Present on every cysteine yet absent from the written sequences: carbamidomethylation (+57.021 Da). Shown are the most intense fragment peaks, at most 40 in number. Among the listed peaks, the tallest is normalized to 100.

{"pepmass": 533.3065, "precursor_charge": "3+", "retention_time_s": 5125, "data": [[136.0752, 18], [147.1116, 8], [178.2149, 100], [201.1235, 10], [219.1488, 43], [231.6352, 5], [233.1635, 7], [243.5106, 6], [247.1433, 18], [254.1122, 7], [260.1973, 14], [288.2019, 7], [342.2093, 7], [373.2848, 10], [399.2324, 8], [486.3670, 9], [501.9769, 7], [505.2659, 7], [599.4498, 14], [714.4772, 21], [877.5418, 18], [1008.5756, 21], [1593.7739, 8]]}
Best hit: FVTK(gg)MYDLLLLK (99%)
PTMs: a diglycine remnant of ubiquitin on K4; Formula: C76H124N16O19S; Explained intensity: 57%; Organism: Homo sapiens; Measured neutral mass: 1596.898 Da; Stretches of unproven order: F1-V2, T3-K4
Interpreted peaks: 136.0752 is Y immonium, 147.1116 is y1, 201.1235 is int(VT), 219.1488 is a2, 247.1433 is b2, 260.1973 is y2, 373.2848 is y3, 486.3670 is y4, 505.2659 is int(YDLL), 599.4498 is y5, 714.4772 is y6, 877.5418 is y7, 1008.5756 is y8

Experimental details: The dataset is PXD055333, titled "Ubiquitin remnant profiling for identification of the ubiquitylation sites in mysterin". organism=Homo sapiens. Conditions of this sample: strain: HEK293T; material: cells; genotype: mysterin RZ finger mutant (H4509A) overexpression; extract: K-ε-GG ubiquitin remnant peptide enrichment. Cleavage enzyme: trypsin. How were the spectra acquired? On Orbitrap Fusion Lumos, using HCD.